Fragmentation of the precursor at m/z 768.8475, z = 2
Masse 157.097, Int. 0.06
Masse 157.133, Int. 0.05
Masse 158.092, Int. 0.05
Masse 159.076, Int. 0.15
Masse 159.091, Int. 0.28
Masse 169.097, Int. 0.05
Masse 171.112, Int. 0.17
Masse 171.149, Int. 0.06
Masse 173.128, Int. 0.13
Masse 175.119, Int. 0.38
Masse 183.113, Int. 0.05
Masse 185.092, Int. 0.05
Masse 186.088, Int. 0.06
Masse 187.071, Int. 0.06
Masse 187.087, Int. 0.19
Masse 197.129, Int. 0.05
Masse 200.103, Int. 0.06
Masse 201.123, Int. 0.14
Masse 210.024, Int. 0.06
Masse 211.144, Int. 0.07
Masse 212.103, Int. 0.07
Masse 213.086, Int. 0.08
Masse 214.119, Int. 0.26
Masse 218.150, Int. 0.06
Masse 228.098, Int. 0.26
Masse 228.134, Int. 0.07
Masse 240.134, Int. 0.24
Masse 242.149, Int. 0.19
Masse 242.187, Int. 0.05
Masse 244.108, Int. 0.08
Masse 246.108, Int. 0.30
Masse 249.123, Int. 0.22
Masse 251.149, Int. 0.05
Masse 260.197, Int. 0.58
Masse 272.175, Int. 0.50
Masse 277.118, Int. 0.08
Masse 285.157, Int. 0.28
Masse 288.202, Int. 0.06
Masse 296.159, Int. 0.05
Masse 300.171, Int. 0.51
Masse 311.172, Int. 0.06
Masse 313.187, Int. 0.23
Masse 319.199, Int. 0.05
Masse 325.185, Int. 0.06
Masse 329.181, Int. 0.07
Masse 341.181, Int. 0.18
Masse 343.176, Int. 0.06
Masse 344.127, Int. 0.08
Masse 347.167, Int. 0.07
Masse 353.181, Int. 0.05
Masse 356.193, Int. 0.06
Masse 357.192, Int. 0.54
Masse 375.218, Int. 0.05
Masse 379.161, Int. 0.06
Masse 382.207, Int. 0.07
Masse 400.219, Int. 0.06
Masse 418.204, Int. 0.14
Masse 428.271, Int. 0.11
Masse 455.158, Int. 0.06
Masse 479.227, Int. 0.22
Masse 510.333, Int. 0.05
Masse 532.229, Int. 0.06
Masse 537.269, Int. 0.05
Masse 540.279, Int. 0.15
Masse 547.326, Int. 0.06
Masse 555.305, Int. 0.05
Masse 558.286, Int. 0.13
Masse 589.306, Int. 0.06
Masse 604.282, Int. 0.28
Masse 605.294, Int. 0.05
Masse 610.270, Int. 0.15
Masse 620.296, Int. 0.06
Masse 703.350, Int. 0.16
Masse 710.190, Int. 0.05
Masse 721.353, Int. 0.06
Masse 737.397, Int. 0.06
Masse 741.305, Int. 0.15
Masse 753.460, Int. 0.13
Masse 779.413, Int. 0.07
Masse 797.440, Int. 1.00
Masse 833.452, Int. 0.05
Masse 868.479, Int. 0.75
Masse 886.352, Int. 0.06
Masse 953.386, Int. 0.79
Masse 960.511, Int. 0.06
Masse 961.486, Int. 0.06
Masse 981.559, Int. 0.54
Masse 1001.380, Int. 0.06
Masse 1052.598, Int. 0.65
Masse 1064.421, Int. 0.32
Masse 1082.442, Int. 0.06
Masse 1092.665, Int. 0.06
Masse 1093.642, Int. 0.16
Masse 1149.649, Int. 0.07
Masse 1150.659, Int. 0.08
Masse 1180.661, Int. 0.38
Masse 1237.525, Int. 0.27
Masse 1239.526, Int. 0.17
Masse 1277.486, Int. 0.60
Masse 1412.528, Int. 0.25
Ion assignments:
218.150 y(2)
319.199 y(3)
479.227 y(4)
610.270 y(5)
741.305 y(6)
953.386 y(8)
1237.525 y(11)
300.171 b(2)
357.192 b(3)
201.123 y(2)-NH3
1064.421 y(9)-NH3
532.229 y(9)-H2O++
272.175 a(2)
285.157 GVQ internal
325.185 VQP internal
343.176 WGV internal
344.127 PDM internal
382.207 GVQP internal
159.091 W immonium
Match: LWGVQPDMMC[Carbamidomethyl]TAK, probability 0.90
Modifications: carbamidomethylation on C10
Monoisotopic mass: 1535.6935 Da
Mass error: -8.5 ppm
Matched intensity: 28%
Organism: Ruegeria pomeroyi

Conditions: The study's record names Alteromonas macleodii and Ruegeria pomeroyi DSS-3. The sample was digested using trypsin. The experiment used Orbitrap Fusion as its mass spectrometer.